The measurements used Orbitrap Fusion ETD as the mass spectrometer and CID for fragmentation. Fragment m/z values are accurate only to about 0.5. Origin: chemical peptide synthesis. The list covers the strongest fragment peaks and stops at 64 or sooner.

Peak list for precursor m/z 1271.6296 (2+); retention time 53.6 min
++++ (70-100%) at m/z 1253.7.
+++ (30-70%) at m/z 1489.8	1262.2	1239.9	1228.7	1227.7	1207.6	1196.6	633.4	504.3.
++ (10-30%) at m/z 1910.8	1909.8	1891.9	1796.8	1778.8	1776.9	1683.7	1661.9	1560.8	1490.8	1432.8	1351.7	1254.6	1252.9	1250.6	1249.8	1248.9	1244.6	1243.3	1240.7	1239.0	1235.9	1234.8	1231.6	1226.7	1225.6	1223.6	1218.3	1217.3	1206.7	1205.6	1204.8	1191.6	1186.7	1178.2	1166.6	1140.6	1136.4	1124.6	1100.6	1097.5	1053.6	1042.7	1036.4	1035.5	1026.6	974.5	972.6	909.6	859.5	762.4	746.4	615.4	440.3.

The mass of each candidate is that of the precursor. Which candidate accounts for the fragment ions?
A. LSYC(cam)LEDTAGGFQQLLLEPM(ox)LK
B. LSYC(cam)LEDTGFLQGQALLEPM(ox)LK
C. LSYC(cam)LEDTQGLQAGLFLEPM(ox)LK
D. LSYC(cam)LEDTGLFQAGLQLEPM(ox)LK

It's A: LSYC(cam)LEDTAGGFQQLLLEPM(ox)LK. Tally of matched b and y ions: 16 for A, 12 for B, 10 for C and 9 for D.

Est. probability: 99%
What each peak is:
504.3 → y4
615.4 → y5-H2O
633.4 → y5
746.4 → y6
859.5 → y7
972.6 → y8
1035.5 → b9-H2O
1053.6 → b9
1100.6 → y9
1228.7 → y10
1262.2 → parent-H2O^2
1432.8 → y12
1489.8 → y13
1490.8 → y13 13C
1560.8 → y14
1661.9 → y15
1683.7 → b15
1776.9 → y16
1778.8 → b16-H2O
1796.8 → b16
1891.9 → b17-H2O
1909.8 → b17
1910.8 → b17 13C